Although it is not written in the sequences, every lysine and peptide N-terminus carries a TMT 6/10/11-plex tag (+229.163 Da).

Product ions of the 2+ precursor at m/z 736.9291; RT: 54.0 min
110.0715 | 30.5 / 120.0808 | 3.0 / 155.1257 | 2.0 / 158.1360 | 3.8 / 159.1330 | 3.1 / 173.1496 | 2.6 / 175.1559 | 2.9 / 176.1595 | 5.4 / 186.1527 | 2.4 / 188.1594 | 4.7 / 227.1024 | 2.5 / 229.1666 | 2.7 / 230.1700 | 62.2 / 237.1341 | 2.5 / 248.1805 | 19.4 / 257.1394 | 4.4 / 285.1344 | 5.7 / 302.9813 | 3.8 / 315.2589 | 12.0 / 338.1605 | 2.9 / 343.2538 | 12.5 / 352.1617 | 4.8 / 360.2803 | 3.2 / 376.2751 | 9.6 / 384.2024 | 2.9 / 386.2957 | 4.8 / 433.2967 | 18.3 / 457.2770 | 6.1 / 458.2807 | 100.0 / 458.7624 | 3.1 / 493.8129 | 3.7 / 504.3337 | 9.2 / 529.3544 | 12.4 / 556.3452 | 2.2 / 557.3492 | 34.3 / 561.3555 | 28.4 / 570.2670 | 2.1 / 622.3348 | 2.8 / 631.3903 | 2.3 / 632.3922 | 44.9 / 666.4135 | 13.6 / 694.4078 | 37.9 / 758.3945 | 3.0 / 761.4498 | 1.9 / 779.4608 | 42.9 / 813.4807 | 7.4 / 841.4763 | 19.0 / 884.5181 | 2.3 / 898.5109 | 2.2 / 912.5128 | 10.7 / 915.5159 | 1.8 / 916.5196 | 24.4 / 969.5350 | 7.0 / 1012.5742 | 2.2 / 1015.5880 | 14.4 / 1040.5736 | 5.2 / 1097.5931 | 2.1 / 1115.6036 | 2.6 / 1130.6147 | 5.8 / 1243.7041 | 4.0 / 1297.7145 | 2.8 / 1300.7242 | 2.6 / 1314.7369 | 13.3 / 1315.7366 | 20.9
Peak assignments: y1 +K (376.2751), y2 +G (433.2967), y3 +A (504.3337), y4 +G (561.3555), y5 +A (632.3922), y6 +F (779.4608), y7 +H (916.5196), y7 2+ (458.7624), y8 +V (1015.5880), y9 +D (1130.6147), b1 +L (343.2538), b2 +D (458.2807), b3 +V (557.3492), b4 +H (694.4078), b5 +F (841.4763), b6 +A (912.5128), b7 +G (969.5350), b8 +A (1040.5736), b9 +G (1097.5931), a1 (315.2589), a3 (529.3544), a4 (666.4135), a5 (813.4807), a6 (884.5181), a8 (1012.5742), int VH (237.1341), int HF-CO (257.1394), int HF (285.1344), int DVH (352.1617), int VHF (384.2024), H immonium (110.0715), F immonium (120.0808), tag ion (230.1700)
Possible sequences: {"LDVHFAGAGK": "99%"}
Mods: only the fixed ones; Calculated mass: 1471.8553 Da; Precursor mass error: -7.9 ppm; Source protein: Filamin C (FLNC, A0A3Q2HZB0)

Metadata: Sample source (organism): Equus caballus. Sample conditions: strain: Warmblood; material: gluteus medius muscle; mixed groups: myofibrillar myopathy and control horses in one TMT10 set; extract: RIPA buffer protein extract, tryptic peptides. The digesting enzyme was trypsin. Spectra from Q Exactive HF.